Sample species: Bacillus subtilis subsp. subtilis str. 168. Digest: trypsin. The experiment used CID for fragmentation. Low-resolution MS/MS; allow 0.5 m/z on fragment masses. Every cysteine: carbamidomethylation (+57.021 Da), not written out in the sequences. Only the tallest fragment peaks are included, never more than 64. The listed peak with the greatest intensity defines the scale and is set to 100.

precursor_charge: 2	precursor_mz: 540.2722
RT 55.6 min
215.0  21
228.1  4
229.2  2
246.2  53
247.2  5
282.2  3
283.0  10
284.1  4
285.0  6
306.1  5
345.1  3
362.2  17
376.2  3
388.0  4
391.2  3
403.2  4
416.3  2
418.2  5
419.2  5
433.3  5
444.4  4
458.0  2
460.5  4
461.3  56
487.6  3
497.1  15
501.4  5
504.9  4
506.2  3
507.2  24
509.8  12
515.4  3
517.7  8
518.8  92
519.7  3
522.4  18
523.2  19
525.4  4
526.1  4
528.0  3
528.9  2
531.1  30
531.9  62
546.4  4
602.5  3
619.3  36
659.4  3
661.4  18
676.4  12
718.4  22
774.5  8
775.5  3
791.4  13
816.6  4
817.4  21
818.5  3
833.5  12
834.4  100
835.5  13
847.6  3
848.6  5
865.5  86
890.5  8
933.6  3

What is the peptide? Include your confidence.
#1 (carb)-DFIDKGDVK (confidence 85%)

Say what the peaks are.
246.2,y2
418.2,y4
546.4,y5
661.4,y6
774.5,y7
461.3,y8(2+)
306.1,b2
834.4,b7
933.6,b8
228.1,y2-18
817.4,b7-17
391.2,a3
531.1,prec-18(2+)
775.5,y7 13C
818.5,b7-17 13C
835.5,b7 13C

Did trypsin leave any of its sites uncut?
The peptide has 1, after K5.

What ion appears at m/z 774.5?
m/z 774.5 is assigned as y7, that is, the last 7 residues (IDKGDVK), charge 1+.